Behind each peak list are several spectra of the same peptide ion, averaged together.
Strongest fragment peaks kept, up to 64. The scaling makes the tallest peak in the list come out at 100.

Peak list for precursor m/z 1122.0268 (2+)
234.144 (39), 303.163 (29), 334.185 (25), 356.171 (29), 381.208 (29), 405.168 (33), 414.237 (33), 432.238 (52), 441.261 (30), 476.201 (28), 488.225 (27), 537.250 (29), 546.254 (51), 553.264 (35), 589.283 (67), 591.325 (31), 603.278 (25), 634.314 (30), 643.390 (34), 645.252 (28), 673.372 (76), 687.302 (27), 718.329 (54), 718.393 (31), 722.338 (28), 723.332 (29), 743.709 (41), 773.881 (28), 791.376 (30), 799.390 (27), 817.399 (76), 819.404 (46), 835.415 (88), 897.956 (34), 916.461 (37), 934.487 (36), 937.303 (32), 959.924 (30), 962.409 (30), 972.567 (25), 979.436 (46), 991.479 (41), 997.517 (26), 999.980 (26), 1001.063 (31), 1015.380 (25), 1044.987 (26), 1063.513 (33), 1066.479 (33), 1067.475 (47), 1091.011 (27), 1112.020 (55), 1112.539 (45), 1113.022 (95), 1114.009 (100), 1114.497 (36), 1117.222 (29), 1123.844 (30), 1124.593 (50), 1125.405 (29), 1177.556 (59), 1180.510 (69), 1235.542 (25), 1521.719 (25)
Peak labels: y3 at 405.168, y4 at 476.201, b5-H2O at 546.254, y5 at 589.283, b6-H2O at 603.278, y6 at 718.329, b7 at 722.338, b8-H2O at 817.399, b8 at 835.415, b9-H2O at 916.461, b9 at 934.487, y8-NH3 at 962.409, y8 at 979.436, b10 at 1063.513, y9 at 1066.479, p-H2O^2 at 1113.022, b11 at 1177.556, y10 at 1180.510, y13 at 1521.719
Candidates:
- SFSELGTLVENSNFELADDR (0.99)
Elemental formula: C96H147N25O37
Monoisotopic mass: 2242.0390 Da
Share of listed intensity explained: 37%
Backbone bonds with an ion: 10 of 19
Order not shown by the fragments: S1-T7, N13-F14, D18-R20

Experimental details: This sample is of Zea mays origin. Fragmentation = CID.